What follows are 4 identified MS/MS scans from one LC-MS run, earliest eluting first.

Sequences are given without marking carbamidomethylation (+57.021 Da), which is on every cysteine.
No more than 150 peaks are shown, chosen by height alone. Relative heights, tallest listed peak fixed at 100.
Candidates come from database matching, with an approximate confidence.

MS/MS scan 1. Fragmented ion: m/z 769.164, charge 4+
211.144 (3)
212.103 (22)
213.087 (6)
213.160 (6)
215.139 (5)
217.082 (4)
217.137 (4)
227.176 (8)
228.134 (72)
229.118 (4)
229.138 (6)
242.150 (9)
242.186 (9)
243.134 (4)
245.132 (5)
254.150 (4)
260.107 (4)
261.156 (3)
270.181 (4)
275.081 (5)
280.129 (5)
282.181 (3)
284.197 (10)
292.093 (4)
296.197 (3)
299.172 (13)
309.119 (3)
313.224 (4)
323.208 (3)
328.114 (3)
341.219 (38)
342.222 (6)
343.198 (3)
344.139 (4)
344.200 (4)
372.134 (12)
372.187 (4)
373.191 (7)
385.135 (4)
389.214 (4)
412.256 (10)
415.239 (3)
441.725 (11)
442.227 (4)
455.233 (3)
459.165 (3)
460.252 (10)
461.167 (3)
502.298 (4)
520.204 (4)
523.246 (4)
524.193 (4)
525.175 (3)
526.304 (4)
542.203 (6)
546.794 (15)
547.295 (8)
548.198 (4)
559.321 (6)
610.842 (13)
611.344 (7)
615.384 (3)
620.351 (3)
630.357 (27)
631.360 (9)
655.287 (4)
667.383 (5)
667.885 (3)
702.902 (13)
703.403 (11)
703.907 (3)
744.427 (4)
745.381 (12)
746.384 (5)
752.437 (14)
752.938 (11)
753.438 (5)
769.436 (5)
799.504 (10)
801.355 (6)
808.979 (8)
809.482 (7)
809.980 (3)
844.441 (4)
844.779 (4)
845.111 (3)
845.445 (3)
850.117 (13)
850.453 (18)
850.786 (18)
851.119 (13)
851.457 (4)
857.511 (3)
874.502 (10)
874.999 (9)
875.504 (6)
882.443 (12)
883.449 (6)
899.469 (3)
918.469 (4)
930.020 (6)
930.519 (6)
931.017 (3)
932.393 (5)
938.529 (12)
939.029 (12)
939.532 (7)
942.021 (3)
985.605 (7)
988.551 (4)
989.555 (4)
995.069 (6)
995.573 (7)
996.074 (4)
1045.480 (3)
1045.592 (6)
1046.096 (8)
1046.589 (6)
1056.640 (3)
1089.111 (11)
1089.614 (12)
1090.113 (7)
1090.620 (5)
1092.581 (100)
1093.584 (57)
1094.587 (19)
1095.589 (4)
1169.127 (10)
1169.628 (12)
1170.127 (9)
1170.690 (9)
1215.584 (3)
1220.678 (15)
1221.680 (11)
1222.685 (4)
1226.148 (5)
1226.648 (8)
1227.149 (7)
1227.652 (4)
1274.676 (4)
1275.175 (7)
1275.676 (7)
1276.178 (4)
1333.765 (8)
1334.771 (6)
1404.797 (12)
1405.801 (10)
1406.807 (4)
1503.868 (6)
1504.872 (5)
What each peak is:
211.14 → int(PI)
212.10 → int(NP)
213.16 → int(LV)
215.14 → int(TI)
217.14 → int(ML-CO)
227.18 → int(II)
228.13 → b2
229.12 → int(ID)
229.14 → b2+i
242.15 → int(IQ)
242.19 → int(LK)
245.13 → int(ML)
260.11 → int(QM)
270.18 → int(VGI)
275.08 → int(NC)
284.20 → int(LVA)
299.17 → int(IAN)
313.22 → a3
323.21 → b3-H2O
341.22 → b3
342.22 → b3+i
343.20 → int(TIQ)
344.20 → int(MLV)
372.13 → int(PNC)
373.19 → int(IQM)
412.26 → b4
415.24 → int(MLVA)
441.73 → y8^2
442.23 → y8^2+i
459.17 → int(PNCS)
460.25 → y4
526.30 → b5
546.79 → y10^2
547.30 → y10^2+i
559.32 → y5
610.84 → y11^2
611.34 → y11^2+i
630.36 → y6
631.36 → y6+i
667.38 → y12^2
667.89 → y12^2+i
702.90 → y13^2
703.40 → y13^2+i
703.91 → y13^2+2i
745.38 → y7
746.38 → y7+i
752.44 → y14^2
752.94 → y14^2+i
753.44 → y14^2+2i
808.98 → y15^2
809.48 → y15^2+i
809.98 → y15^2+2i
850.12 → y23^3
850.45 → y23^3+i
850.79 → y23^3+2i
851.12 → y23^3+3i
874.50 → y16^2
875.00 → y16^2+i
875.50 → y16^2+2i
882.44 → y8
883.45 → y8+i
930.02 → y17-NH3^2
930.52 → y17-NH3^2+i
931.02 → y17-NH3^2+2i
938.53 → y17^2
939.03 → y17^2+i
939.53 → y17^2+2i
995.07 → y18^2
995.57 → y18^2+i
996.07 → y18^2+2i
1045.59 → y19^2
1046.10 → y19^2+i
1046.59 → y19^2+2i
1089.11 → y20^2
1089.61 → y20^2+i
1090.11 → y20^2+2i
1090.62 → y20^2+3i
1092.58 → y10
1093.58 → y10+i
1094.59 → y10+2i
1095.59 → y10+3i
1169.13 → y21^2
1169.63 → y21^2+i
1170.13 → y21^2+2i
1220.68 → y11
1221.68 → y11+i
1222.69 → y11+2i
1226.15 → y22^2
1226.65 → y22^2+i
1227.15 → y22^2+2i
1227.65 → y22^2+3i
1274.68 → y23^2
1275.18 → y23^2+i
1275.68 → y23^2+2i
1276.18 → y23^2+3i
1333.77 → y12
1334.77 → y12+i
1404.80 → y13
1405.80 → y13+i
1406.81 → y13+2i
1503.87 → y14
1504.87 → y14+i
Interpretation: NIIANPNCSTIQMLVALKPIHDAVGIDR
How sure: secure
Could also be: -
Matched intensity: 84%

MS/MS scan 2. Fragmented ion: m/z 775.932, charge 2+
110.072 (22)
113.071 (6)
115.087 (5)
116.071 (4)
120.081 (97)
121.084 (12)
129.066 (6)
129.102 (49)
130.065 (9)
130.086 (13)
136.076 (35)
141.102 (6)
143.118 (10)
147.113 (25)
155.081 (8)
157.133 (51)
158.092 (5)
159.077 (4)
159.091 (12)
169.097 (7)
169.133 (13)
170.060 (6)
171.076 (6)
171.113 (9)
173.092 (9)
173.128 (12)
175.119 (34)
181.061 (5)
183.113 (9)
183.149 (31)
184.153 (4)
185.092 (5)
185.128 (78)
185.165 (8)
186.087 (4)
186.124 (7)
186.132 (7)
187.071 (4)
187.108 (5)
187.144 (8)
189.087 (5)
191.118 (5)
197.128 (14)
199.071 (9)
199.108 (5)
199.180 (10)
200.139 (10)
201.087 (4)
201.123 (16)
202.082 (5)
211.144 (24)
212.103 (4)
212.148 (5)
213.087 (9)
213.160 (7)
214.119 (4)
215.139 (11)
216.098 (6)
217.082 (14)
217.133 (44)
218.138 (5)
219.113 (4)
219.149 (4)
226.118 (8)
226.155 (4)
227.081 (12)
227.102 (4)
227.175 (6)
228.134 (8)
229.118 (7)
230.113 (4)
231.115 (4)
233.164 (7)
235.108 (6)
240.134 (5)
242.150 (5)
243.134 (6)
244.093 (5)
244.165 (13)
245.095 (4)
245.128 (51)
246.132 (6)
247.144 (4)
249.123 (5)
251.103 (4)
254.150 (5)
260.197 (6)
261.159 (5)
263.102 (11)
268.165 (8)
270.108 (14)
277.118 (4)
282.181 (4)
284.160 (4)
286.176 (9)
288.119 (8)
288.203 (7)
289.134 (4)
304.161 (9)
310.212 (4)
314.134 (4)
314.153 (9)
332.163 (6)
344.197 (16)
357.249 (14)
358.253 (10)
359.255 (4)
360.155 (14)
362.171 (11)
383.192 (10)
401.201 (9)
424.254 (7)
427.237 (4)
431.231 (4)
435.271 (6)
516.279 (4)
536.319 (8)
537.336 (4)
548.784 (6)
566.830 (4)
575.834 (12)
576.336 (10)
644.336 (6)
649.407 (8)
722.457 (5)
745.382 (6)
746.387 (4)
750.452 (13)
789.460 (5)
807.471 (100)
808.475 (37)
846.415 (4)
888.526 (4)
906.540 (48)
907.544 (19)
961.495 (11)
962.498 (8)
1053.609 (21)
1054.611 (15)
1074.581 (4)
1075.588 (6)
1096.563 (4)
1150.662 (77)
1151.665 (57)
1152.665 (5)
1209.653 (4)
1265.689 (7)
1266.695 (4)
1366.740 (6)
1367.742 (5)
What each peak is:
120.08 → imm F
121.08 → imm F+i
155.08 → int(AT-H2O)
157.13 → a2
158.09 → y1-NH3
159.08 → int(GT)
173.09 → int(AT)
175.12 → y1
185.09 → int(DP-CO)
185.13 → b2
187.14 → int(TL-CO)
189.09 → int(TD-CO)
197.13 → int(TL-H2O)
199.07 → int(TD-H2O)
213.09 → int(DP)
215.14 → int(TL)
217.08 → int(TD)
217.13 → int(PF-CO)
218.14 → int(PF-CO)+i
219.15 → int(FV-CO)
231.12 → int(TF-H2O)
233.16 → int(FI-CO)
245.13 → int(PF)
246.13 → int(PF)+i
247.14 → int(FV)
249.12 → int(TF)
261.16 → int(FI)
268.17 → b3-H2O
270.11 → int(ATD-H2O)
286.18 → b3
288.12 → int(ATD)
288.20 → y2
314.13 → int(TDP)
344.20 → int(PFV)
360.16 → int(DPF)
383.19 → b4-H2O
401.20 → b4
435.27 → y3
536.32 → y4
566.83 → y10-H2O^2
575.83 → y10^2
576.34 → y10^2+i
649.41 → y5
750.45 → y6
789.46 → y7-H2O
807.47 → y7
808.48 → y7+i
888.53 → y8-H2O
906.54 → y8
907.54 → y8+i
1053.61 → y9
1054.61 → y9+i
1150.66 → y10
1151.67 → y10+i
1152.67 → y10+2i
1265.69 → y11
1266.70 → y11+i
1366.74 → y12
1367.74 → y12+i
Interpretation: IATDPFVGTLTFIR
How sure: secure
Could also be: -
Matched intensity: 59%

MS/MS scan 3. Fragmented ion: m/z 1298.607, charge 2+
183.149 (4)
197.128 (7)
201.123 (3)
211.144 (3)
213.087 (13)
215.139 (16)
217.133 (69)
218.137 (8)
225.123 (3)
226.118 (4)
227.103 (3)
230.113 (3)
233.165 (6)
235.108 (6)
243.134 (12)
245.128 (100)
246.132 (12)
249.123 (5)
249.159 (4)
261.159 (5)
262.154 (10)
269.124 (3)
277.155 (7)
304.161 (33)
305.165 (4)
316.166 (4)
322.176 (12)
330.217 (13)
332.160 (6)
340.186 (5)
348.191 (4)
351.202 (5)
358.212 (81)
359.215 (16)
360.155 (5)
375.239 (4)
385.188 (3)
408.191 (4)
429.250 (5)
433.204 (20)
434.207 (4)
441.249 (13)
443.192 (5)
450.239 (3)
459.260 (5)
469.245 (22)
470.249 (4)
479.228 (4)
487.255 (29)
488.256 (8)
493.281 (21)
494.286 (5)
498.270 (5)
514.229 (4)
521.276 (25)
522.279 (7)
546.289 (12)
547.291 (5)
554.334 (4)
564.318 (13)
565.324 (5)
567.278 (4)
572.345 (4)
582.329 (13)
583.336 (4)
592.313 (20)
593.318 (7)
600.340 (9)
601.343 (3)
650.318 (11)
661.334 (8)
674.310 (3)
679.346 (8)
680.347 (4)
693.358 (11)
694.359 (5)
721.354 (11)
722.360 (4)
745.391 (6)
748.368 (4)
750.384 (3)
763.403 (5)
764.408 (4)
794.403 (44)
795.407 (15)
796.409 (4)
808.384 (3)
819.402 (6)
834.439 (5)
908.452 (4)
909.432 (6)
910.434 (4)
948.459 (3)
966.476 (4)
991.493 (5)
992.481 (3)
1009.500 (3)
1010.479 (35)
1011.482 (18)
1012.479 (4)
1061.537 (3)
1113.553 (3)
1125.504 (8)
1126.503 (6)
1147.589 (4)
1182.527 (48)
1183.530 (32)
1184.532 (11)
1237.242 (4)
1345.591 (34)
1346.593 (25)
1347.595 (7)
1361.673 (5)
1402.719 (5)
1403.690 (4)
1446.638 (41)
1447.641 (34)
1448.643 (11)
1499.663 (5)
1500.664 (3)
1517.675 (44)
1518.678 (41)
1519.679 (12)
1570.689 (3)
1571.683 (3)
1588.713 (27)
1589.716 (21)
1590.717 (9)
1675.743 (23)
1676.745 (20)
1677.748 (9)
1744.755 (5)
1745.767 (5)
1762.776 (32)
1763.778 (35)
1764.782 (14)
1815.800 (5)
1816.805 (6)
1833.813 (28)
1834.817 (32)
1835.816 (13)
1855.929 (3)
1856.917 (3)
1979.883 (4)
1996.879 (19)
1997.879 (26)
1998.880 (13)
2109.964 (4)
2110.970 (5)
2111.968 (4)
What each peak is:
183.15 → int(IP-CO)
211.14 → int(IP)
215.14 → a2
217.13 → int(PF-CO)
218.14 → int(PF-CO)+i
225.12 → b2-H2O
230.11 → int(SAA)
233.17 → int(FL-CO)
235.11 → int(YA)
243.13 → b2
245.13 → int(PF)
246.13 → int(PF)+i
249.12 → int(TF)
249.16 → int(LY-CO)
261.16 → int(FL)
277.16 → int(LY)
304.16 → y2
305.17 → y2+i
322.18 → b3-H2O
340.19 → b3
348.19 → int(LYA)
358.21 → int(IPF)
359.22 → int(IPF)+i
433.20 → y3
434.21 → y3+i
459.26 → a4
469.25 → b4-H2O
470.25 → b4-H2O+i
487.26 → b4
488.26 → b4+i
521.28 → int(PFLY)
522.28 → int(PFLY)+i
546.29 → y4
547.29 → y4+i
572.35 → a5
582.33 → b5-H2O
583.34 → b5-H2O+i
592.31 → int(PFLYA)
593.32 → int(PFLYA)+i
600.34 → b5
601.34 → b5+i
679.35 → int(PFLYAS)
680.35 → int(PFLYAS)+i
693.36 → y5
694.36 → y5+i
745.39 → b6-H2O
763.40 → b6
764.41 → b6+i
794.40 → y6
795.41 → y6+i
796.41 → y6+2i
834.44 → b7
909.43 → y7
910.43 → y7+i
1010.48 → y8
1011.48 → y8+i
1012.48 → y8+2i
1061.54 → b10-H2O
1125.50 → y9
1126.50 → y9+i
1182.53 → y10
1183.53 → y10+i
1184.53 → y10+2i
1345.59 → y11
1346.59 → y11+i
1347.60 → y11+2i
1446.64 → y12
1447.64 → y12+i
1448.64 → y12+2i
1499.66 → y13-H2O
1500.66 → y13-H2O+i
1517.68 → y13
1518.68 → y13+i
1519.68 → y13+2i
1570.69 → y14-H2O
1571.68 → y14-H2O+i
1588.71 → y14
1589.72 → y14+i
1590.72 → y14+2i
1675.74 → y15
1676.75 → y15+i
1677.75 → y15+2i
1744.76 → y16-H2O
1745.77 → y16-H2O+i
1762.78 → y16
1763.78 → y16+i
1764.78 → y16+2i
1815.80 → y17-H2O
1816.81 → y17-H2O+i
1833.81 → y17
1834.82 → y17+i
1835.82 → y17+2i
1996.88 → y18
1997.88 → y18+i
1998.88 → y18+2i
2109.96 → y19
2110.97 → y19+i
2111.97 → y19+2i
Interpretation: EIPFLYASSAATYGDTDTFIEER
How sure: secure
Could also be: -
Matched intensity: 84%

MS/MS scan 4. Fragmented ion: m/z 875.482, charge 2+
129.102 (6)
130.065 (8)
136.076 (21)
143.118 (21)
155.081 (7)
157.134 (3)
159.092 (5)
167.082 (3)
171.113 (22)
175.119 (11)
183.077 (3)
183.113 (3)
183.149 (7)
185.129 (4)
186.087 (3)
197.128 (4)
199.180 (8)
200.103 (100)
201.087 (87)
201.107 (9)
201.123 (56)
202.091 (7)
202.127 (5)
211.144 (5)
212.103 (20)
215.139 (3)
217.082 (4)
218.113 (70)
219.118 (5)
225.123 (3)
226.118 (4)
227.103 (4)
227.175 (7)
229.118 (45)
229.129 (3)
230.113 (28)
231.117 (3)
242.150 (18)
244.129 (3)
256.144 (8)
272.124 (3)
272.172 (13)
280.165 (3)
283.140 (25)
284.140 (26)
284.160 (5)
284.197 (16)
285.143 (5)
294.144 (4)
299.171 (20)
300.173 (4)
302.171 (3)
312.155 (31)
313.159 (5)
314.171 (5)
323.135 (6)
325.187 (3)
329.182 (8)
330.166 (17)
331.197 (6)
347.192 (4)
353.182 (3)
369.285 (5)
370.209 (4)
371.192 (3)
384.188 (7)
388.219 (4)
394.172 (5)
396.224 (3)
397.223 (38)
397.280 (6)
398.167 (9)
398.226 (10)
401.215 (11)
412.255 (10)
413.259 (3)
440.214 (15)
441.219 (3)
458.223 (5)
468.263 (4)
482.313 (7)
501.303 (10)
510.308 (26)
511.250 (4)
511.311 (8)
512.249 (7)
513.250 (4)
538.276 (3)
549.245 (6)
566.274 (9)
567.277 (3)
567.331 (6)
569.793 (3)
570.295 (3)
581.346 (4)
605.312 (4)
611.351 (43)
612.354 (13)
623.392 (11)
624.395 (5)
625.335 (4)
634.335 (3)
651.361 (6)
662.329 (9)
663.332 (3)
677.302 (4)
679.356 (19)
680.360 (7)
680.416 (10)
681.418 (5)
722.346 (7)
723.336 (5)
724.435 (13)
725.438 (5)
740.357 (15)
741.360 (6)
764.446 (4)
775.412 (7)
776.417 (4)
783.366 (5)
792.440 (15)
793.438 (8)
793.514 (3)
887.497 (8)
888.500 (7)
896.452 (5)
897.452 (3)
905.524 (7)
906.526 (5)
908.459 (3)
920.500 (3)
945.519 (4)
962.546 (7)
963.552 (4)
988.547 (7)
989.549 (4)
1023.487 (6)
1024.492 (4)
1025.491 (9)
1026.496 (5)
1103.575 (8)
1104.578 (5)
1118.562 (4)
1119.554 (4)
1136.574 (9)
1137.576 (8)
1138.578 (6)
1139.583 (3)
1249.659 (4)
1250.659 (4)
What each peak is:
159.09 → imm W
200.10 → y2-H2O
201.09 → y2-NH3
201.11 → y2-H2O+i
201.12 → a2
202.09 → y2-NH3+i
202.13 → a2+i
218.11 → y2
219.12 → y2+i
229.12 → b2
283.14 → int(PNA)
284.20 → int(IIG)
299.17 → int(GIQ)
300.17 → int(GIQ)+i
302.17 → a3
312.16 → b3-H2O
313.16 → b3-H2O+i
314.17 → y3-NH3
330.17 → b3
331.20 → y3
370.21 → y4-H2O
371.19 → y4-NH3
388.22 → y4
397.22 → int(PWL)
397.28 → int(LIIG)
398.23 → int(PWL)+i
412.26 → int(IGIQ)
413.26 → int(IGIQ)+i
440.21 → b4-H2O
441.22 → b4-H2O+i
458.22 → b4
468.26 → int(APWL)
501.30 → y5
510.31 → int(PWLI)
511.31 → int(PWLI)+i
566.27 → int(PNAPW)
567.28 → int(PNAPW)+i
623.39 → int(PWLII)
624.40 → int(PWLII)+i
679.36 → int(PNAPWL)
680.36 → int(PNAPWL)+i
680.42 → int(PWLIIG)
681.42 → int(PWLIIG)+i
722.35 → b7-H2O
723.34 → b7-NH3
740.36 → b7
741.36 → b7+i
1023.49 → b9
1024.49 → b9+i
1118.56 → b10-H2O
1119.55 → b10-NH3
1136.57 → b10
1137.58 → b10+i
1138.58 → b10+2i
1139.58 → b10+3i
1249.66 → b11
1250.66 → b11+i
Interpretation: DLTQPNAPWLIIGIQA
How sure: secure
Could also be: -
Matched intensity: 55%

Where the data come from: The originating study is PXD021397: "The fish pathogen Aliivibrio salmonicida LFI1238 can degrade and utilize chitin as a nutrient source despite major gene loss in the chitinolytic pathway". The sample material stems from Aliivibrio salmonicida LFI1238. Sample conditions: strain: LFI1238; medium: minimal medium with 1% beta-chitin as sole carbon source; time: mid-exponential phase. Protein digestion was performed with trypsin. Spectra were recorded on Q Exactive using HCD fragmentation.